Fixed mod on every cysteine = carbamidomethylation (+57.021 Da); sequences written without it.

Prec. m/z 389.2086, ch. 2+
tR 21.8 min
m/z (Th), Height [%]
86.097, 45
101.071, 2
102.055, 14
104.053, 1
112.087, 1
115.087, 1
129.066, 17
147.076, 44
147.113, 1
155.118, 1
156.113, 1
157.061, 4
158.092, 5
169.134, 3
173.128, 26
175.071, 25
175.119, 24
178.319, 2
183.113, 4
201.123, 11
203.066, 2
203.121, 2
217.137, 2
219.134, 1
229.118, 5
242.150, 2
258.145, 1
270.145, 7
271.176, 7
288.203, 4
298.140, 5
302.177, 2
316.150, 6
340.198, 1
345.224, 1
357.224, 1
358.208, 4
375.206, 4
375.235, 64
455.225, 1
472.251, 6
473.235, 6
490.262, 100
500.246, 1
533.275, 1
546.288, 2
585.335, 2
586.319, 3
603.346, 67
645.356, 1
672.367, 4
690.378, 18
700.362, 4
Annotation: 86.097 is immonium L/I | 112.087 is immonium R-NH3 | 147.076 is a2 | 157.061 is b2-H2O | 158.092 is y1-NH3 | 173.128 is int(SL-CO) | 175.071 is b2 | 175.119 is y1 | 183.113 is int(SL-H2O) | 201.123 is int(SL) | 203.066 is int(DS) | 229.118 is int(LD) | 270.145 is b3-H2O | 271.176 is y2-NH3 | 288.203 is y2 | 298.140 is int(SLD-H2O) | 302.177 is y5++ | 316.150 is int(SLD) | 357.224 is y3-H2O | 358.208 is y3-NH3 | 375.235 is y3 | 472.251 is y4-H2O | 473.235 is y4-NH3 | 490.262 is y4 | 585.335 is y5-H2O | 586.319 is y5-NH3 | 603.346 is y5 | 672.367 is y6-H2O | 690.378 is y6
Possible identities:
* SSLDSLR | secure
Modified residues: none
Molecular formula: C31H56N10O13
Explained intensity: 88%
Precursor neutral mass: 776.403 Da
Order not shown by the fragments: none

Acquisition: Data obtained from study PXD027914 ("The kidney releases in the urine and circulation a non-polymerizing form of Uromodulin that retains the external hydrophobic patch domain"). Sample details: organism: Homo sapiens; method: Orbitrap Fusion Lumos, trypsin digest, EThcD. Digestion enzyme: trypsin. The technique used to fragment the peptides was HCD.